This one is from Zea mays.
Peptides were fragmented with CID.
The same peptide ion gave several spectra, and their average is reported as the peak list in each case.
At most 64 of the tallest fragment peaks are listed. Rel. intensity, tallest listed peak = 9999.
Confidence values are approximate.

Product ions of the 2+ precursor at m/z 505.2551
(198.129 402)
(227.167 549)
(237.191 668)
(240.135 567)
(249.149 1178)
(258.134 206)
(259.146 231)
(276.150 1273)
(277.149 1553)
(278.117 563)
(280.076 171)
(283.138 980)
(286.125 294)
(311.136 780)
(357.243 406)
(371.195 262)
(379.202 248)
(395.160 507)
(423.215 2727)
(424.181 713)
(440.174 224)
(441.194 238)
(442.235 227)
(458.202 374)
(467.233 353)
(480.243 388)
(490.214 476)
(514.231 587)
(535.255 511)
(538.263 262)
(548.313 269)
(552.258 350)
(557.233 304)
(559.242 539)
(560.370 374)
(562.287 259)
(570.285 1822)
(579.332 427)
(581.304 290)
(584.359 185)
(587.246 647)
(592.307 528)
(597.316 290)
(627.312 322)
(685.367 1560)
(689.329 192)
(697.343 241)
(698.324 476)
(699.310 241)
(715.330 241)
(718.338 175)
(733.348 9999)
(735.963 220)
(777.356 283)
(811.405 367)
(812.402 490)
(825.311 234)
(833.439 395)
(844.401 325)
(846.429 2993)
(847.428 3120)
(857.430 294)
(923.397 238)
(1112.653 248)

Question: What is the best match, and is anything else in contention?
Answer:
- YLYFFEK	0.99

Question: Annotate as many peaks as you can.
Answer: [(733.35, "y_5+"), (847.43, "y_6+ M+1"), (846.43, "y_6+"), (423.22, "y_3+"), (570.29, "y_4+"), (277.15, "b_2+"), (276.15, "y_2+"), (249.15, "a_2+"), (283.14, "YF-CO internal"), (311.14, "YF internal"), (424.18, "FFE internal"), (587.25, "YFFE internal"), (458.20, "YFF internal"), (552.26, "y_4-H2O+"), (715.33, "y_5-H2O+"), (259.15, "b_2-H2O+"), (258.13, "y_2-H2O+")]

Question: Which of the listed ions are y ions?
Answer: y2, y3, y4, y5 and y6.

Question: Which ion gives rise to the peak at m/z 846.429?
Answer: Assignment for m/z 846.429: y_6+, i.e. the last 6 residues (LYFFEK), charge 1+.

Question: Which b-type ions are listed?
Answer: b2.

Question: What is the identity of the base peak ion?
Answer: The m/z 733.348 peak is y_5+, meaning the last 5 residues (YFFEK), charge 1+.